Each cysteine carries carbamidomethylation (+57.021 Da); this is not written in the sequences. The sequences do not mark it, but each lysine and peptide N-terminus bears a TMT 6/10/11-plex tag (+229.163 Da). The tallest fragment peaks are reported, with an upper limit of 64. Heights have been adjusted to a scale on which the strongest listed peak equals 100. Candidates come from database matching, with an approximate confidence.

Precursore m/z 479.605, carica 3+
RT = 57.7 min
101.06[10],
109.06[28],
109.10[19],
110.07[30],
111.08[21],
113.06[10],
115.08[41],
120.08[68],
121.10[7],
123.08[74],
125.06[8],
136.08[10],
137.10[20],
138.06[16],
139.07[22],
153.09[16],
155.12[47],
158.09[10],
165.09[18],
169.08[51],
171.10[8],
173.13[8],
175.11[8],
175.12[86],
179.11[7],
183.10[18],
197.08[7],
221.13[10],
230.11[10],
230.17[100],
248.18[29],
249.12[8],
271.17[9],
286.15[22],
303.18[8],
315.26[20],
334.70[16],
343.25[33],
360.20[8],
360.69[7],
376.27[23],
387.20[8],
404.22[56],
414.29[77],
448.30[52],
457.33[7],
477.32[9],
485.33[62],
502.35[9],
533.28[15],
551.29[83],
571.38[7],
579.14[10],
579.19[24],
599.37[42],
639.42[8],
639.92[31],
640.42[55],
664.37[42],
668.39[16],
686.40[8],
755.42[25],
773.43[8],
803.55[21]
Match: LAANSSLFTQR
Probability: 0.99
Could also be: none found
Modified residues: only the fixed ones
Theoretical neutral mass: 1435.7986 Da
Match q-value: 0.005
Measured neutral mass: 1435.793 Da
Order taken from the database: none
Fragment annotation:
ion	m/z
immonium F	120.08
y1-NH3	158.09
y1	175.12
internal FT-CO	221.13
internal TQ	230.11
whole tag	230.17
internal FT	249.12
y2-NH3	286.15
y2	303.18
a1	315.26
b1	343.25
y3-NH3	387.20
y3	404.22
b2	414.29
a3	457.33
b3	485.33
y4-H2O	533.28
y4	551.29
a4	571.38
b4	599.37
y5	664.37
b5-H2O	668.39
b5	686.40
b6-H2O	755.42
b6	773.43

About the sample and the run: Sample organism: Mus musculus. The sample: material: CD4+ T cell blasts; extract: streptavidin affinity purification; mixed: p110δ-AviTag vs control pull-down, unstimulated vs TCR-stimulated. Cleaved with trypsin. Instrument and fragmentation method: Q Exactive Plus, HCD.